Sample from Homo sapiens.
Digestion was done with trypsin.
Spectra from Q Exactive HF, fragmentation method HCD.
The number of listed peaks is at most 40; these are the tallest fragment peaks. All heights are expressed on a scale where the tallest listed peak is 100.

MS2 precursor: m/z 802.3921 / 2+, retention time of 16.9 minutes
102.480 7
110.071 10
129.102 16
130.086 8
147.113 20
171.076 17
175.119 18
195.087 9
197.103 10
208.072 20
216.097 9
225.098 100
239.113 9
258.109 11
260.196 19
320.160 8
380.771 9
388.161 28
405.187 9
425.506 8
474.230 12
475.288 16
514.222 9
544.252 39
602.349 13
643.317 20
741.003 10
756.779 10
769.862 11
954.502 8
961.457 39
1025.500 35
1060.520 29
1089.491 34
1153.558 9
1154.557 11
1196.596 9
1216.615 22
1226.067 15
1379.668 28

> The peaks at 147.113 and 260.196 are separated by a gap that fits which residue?
Difference 113.083, in line with leucine or isoleucine (L/I) (residue mass 113.084).

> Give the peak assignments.
110.071 [immonium H], 129.102 [y_1-H2O], 130.086 [y_1-NH3], 147.113 [y_1], 197.103 [a_2], 216.097 [internal-SQ], 225.098 [b_2], 260.196 [y_2], 320.160 [internal-YK(fo)], 388.161 [b_3], 475.288 [y_4], 544.252 [b_4], 643.317 [b_5], 961.457 [y_9], 1060.520 [y_10], 1216.615 [y_11], 1379.668 [y_12]

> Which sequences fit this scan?
SHYK(fo)VGENADSQIK (90%)

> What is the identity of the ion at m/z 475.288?
m/z 475.288, ion y_4, the last 4 residues (SQIK), charge 1+.